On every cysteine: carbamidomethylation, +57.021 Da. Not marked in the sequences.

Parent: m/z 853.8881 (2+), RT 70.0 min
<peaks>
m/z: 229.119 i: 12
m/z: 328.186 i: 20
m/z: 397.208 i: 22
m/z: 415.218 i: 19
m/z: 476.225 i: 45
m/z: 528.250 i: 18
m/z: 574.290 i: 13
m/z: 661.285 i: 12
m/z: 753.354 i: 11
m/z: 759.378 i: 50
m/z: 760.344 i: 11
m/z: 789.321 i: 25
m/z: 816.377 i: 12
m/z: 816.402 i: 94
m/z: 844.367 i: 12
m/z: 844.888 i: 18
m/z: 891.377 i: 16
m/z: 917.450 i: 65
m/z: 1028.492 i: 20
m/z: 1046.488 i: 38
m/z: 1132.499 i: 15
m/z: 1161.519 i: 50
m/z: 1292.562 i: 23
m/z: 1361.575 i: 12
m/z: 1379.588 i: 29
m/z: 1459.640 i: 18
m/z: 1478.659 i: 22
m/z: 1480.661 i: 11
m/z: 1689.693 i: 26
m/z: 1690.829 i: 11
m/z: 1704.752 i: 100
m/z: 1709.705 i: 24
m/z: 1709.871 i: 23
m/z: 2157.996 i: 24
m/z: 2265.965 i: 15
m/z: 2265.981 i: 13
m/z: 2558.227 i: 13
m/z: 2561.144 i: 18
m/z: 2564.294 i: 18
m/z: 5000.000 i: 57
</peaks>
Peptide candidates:
1) DLVSMDETGPSVWDR: 0.99
Modifications: none
Chemical formula: C72H111N19O27S
Calculated mass: 1705.7618 Da
Precursor mass error: -0.1 ppm
Intensity explained: 55%
Backbone bonds with an ion: 9 of 14
Observed mass: 1705.762 Da
Annotated peaks:
816.402,y7
917.450,y8
1161.519,y10
759.378,y6
476.225,y3
1046.488,y9
1379.588,y12
1292.562,y11
1478.659,y13
397.208,b4-H2O
328.186,b3
1028.492,y9-H2O
415.218,b4
528.250,b5-H2O
844.888,precursor-H2O^2
891.377,b8
1361.575,y12-H2O
229.119,b2
661.285,b6

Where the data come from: The sample was taken from Adineta vaga. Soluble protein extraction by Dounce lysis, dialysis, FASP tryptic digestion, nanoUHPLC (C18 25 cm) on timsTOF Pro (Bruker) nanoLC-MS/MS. Sample details: material: whole animal soluble protein extract. Proteolysis: trypsin. Mass spectrometer used: timsTOF Pro.